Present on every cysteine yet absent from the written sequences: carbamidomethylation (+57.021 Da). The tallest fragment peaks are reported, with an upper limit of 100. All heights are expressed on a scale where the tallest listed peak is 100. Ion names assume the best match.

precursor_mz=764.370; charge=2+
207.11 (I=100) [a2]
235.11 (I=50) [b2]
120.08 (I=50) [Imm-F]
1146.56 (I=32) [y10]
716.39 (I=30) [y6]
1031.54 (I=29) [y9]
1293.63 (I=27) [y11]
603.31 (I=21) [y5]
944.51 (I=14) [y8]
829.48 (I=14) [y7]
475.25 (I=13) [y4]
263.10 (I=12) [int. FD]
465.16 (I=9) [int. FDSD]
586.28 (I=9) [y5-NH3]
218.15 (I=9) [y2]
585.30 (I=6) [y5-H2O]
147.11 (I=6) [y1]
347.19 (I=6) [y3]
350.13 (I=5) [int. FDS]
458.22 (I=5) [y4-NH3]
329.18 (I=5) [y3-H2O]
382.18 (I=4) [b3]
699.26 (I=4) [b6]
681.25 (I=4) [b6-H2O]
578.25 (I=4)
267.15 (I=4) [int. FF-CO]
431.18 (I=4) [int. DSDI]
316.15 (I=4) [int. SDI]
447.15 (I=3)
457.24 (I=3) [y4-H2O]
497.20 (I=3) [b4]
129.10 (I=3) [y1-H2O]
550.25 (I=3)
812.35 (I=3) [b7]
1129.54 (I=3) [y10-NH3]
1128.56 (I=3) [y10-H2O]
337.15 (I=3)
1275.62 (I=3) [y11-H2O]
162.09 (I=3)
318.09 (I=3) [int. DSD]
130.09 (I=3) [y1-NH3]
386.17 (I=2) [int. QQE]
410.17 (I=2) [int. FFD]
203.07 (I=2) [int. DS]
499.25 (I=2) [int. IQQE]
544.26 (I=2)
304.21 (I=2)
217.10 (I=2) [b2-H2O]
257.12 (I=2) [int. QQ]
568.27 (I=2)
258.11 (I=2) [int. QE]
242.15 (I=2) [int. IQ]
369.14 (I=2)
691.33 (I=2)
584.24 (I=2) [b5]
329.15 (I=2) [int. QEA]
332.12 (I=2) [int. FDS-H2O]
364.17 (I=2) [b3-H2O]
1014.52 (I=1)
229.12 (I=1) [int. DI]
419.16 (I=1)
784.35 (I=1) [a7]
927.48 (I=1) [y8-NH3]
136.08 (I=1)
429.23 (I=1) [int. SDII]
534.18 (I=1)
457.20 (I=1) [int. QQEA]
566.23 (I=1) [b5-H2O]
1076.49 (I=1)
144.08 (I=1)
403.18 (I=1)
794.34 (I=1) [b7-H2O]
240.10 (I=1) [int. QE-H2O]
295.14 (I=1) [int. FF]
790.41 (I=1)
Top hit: SFFDSDIIQQEAK
Posterior probability: 0.99
Next best: none in contention
Elemental formula: C68H102N16O24
Monoisotopic mass: 1526.7253 Da
Cleavages seen: 11 of 12
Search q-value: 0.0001
Protein: Slr1915 protein (slr1915, P73113)
Protein positions: 2-14
Stretches of unproven order: S1-F2

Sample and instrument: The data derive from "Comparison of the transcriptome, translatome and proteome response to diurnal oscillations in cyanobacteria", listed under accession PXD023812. Organism(s): Synechocystis sp. PCC 6803 substr. GT-I. Sample details: strain: PCC 6803 substrain GT-I; material: cells; medium: BG-11; setting: turbidostat photobioreactor, artificial day-night light regime, 7% CO2. Enzyme: trypsin. Instrument: Q Exactive HF (fragmentation by HCD).